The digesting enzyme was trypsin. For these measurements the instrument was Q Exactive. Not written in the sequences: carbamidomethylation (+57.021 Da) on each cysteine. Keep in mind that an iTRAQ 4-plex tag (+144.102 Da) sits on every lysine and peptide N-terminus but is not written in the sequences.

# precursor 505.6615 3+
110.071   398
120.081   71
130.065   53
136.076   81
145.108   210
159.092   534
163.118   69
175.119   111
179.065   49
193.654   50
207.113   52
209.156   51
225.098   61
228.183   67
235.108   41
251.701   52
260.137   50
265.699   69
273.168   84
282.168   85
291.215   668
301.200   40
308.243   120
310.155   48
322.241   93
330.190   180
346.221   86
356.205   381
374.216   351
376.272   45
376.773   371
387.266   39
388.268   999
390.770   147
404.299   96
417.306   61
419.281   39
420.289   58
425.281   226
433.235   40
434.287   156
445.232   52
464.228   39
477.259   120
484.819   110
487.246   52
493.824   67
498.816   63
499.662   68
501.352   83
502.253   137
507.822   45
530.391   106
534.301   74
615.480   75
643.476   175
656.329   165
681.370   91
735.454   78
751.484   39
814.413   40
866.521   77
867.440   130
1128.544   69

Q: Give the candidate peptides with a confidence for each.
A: KLLHSFLPK (confidence 99%)

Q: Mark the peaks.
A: {"110.071": "immonium H", "120.081": "immonium F", "145.108": "tag ion", "207.113": "internal SF-CO", "209.156": "b1++", "225.098": "internal HS", "235.108": "internal SF", "265.699": "b2++", "291.215": "y1", "322.241": "b3++", "388.268": "y2", "390.770": "b4++", "417.306": "b1", "425.281": "b5-H2O++", "434.287": "b5++", "498.816": "b6-H2O++", "499.662": "p-H2O+++", "501.352": "y3", "507.822": "b6++", "530.391": "b2", "615.480": "a3", "643.476": "b3", "735.454": "y5"}

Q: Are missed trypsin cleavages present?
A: It contains 1, located after K1.

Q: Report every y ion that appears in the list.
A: y1, y2, y3 and y5.